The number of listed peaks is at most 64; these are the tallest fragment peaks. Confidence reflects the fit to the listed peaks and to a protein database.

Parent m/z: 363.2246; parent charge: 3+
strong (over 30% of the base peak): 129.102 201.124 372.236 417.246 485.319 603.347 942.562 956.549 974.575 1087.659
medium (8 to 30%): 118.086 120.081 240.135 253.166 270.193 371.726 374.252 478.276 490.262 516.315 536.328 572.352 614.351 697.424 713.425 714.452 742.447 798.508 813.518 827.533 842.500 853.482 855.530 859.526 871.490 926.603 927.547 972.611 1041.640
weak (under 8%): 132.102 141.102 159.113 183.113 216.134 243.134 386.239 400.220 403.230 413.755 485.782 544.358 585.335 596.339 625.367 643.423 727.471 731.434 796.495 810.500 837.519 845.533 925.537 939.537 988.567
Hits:
1. IRSKSVREL | very strong
Elemental formula: C46H86N16O14 | Error: +0.9 ppm | Bond coverage: 6 of 8 | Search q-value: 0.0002 | Source protein: Inositol 1,4,5-trisphosphate-gated calcium channel ITPR1 (ITPR1, Q14643) | Residues: 708-716 | Taxon: Homo sapiens | Observed mass: 1086.652 Da
Fragment ions:
132.10	y1
216.13	internal-SK
243.13	y2-H2O
253.17	b2-NH3
270.19	b2
372.24	internal-RSK
400.22	y3-NH3
417.25	y3
485.32	b4
516.32	y4
544.36	a5
572.35	b5
585.34	y5-H2O
603.35	y5
713.43	y6-H2O
810.50	b7-NH3
939.54	b8-NH3
974.58	y8
1087.66	precursor

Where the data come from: This one is from Homo sapiens. Sample details: material: primary tumor tissue (large intestine); clinical group: colorectal adenocarcinoma; extract: HLA class I peptides (W6/32 immunoprecipitation). Data were acquired on peptides that had not been treated with a protease. Recorded on Orbitrap Ascend.